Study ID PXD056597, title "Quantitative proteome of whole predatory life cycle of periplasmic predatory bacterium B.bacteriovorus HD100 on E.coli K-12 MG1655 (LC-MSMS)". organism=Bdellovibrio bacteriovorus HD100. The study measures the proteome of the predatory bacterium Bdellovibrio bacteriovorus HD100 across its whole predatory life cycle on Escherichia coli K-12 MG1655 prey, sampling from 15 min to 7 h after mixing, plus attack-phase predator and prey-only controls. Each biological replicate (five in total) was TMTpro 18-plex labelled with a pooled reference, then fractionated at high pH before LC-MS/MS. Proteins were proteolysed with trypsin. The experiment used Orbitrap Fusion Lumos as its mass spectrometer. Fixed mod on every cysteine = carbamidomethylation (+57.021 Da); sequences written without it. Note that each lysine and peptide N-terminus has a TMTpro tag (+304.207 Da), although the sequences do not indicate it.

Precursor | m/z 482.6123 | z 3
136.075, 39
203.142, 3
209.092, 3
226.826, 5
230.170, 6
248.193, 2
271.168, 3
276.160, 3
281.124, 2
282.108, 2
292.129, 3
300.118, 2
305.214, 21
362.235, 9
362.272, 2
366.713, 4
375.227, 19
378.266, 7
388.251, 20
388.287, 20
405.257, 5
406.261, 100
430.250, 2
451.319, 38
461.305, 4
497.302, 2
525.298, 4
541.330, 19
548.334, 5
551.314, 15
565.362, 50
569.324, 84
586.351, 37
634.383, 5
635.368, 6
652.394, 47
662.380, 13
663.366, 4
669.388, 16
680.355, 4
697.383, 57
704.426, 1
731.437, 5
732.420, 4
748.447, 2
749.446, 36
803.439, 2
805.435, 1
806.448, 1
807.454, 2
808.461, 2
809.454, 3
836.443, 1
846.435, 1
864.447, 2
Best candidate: TYQPSNK (confidence 0.99)
Mods: only the fixed ones; Theoretical neutral mass: 1444.8171 Da; Mass error: -1.4 ppm; Intensity explained: 78%; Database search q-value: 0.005; Precursor neutral mass: 1444.815 Da; Order not fixed by the main ion series: none
Peak identities: 136.075 = immonium Y, 292.129 = internal YQ, 305.214 = intact tag, 366.713 = y4-NH3²⁺, 375.227 = y4²⁺, 378.266 = a1, 406.261 = b1, 430.250 = y5-H2O²⁺, 451.319 = y1, 541.330 = a2, 548.334 = y2-NH3, 551.314 = b2-H2O, 565.362 = y2, 569.324 = b2, 634.383 = y3-H2O, 635.368 = y3-NH3, 652.394 = y3, 669.388 = a3, 680.355 = b3-NH3, 697.383 = b3, 731.437 = y4-H2O, 732.420 = y4-NH3, 749.446 = y4, 864.447 = b5-NH3